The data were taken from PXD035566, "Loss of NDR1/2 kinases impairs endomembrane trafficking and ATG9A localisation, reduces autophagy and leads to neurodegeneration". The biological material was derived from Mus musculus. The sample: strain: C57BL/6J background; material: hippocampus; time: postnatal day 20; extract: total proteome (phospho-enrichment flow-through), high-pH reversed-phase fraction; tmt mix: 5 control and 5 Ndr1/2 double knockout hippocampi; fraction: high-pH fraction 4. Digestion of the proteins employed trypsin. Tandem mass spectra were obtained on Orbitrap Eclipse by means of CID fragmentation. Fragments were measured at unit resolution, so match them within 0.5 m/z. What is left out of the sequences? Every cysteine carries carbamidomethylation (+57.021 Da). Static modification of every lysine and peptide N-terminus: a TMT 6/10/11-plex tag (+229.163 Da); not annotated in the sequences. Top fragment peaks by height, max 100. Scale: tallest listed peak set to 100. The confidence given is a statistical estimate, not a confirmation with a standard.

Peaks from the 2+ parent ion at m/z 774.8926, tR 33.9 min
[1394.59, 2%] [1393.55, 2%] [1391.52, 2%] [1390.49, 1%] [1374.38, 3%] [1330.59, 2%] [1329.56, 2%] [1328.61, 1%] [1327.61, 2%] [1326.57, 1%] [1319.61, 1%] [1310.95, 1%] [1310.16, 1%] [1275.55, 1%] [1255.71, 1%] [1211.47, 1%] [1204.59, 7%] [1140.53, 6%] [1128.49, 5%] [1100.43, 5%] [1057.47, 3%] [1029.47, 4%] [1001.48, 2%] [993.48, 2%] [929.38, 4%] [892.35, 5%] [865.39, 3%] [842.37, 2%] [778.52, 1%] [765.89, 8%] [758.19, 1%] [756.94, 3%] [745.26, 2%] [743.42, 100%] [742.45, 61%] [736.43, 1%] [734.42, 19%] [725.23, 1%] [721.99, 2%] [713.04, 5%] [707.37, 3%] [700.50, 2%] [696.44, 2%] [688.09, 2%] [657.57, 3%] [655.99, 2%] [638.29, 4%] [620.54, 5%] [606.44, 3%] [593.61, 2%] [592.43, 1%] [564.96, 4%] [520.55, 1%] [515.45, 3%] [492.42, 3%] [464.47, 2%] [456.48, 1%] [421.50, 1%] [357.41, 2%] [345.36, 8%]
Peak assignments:
  842.37 y7
  929.38 y8
  1057.47 y9
  1204.59 y10
  345.36 b1
  492.42 b2
  707.37 b4
  892.35 b6
  1029.47 b7
  1128.49 b8
  1001.48 a7
  765.89 precursor-H2O++
Assignment: DFQSGQHVM(ox)VR (99%)
Share of listed intensity explained: 16%
Bonds covered: 7 of 10
Protein match: Vesicle-fusing ATPase (Nsf, P46460)
Residues: 28-38
Taxon: Mus musculus
Neutral mass: 1547.771 Da
Residues the ladder does not order: G5-Q6, M9-R11